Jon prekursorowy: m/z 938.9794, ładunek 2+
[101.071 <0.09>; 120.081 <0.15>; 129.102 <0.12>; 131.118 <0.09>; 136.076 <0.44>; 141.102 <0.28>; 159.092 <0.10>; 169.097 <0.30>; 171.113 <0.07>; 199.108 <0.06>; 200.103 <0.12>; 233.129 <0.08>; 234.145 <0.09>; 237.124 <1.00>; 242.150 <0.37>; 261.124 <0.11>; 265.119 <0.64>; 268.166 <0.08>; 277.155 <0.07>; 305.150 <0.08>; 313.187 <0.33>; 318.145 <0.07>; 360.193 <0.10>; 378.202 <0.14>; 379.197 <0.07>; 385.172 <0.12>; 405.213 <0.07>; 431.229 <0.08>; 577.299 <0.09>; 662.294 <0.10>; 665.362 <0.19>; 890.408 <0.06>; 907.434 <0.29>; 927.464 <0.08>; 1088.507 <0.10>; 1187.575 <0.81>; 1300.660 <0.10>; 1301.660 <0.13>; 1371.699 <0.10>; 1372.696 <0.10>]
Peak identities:
* 665.362 = y5
* 927.464 = y7
* 1187.575 = y9
* 1300.660 = y10
* 1371.699 = y11
* 265.119 = b2
* 378.202 = b3
* 577.299 = b5
* 360.193 = b3-H2O
* 237.124 = a2
* 200.103 = int QA
* 233.129 = int PY-CO
* 242.150 = int LQ
* 261.124 = int PY
* 277.155 = int YL
* 313.187 = int LQA
* 405.213 = int YLQ
* 101.071 = Imm-Q
* 120.081 = Imm-F
* 136.076 = Imm-Y
* 1301.660 = y10 isotope
* 1372.696 = y11 isotope
Putative peptide: TYLQALPYFDRLDYV
Conf.: 99%
Also possible: none
Calculated monoisotopic mass: 1875.9407 Da
Matched intensity: 71%
Backbone bonds with an ion: 7 of 14
Protein match: NADH dehydrogenase [ubiquinone] iron-sulfur protein 2, mitochondrial (NDUFS2, O75306)
Protein positions: 128-142

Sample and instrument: organism=Homo sapiens. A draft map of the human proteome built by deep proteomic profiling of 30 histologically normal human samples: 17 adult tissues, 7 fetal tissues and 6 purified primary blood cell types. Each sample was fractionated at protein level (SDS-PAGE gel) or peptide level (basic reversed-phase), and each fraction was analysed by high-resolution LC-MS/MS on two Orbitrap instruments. Peptides were fragmented with HCD.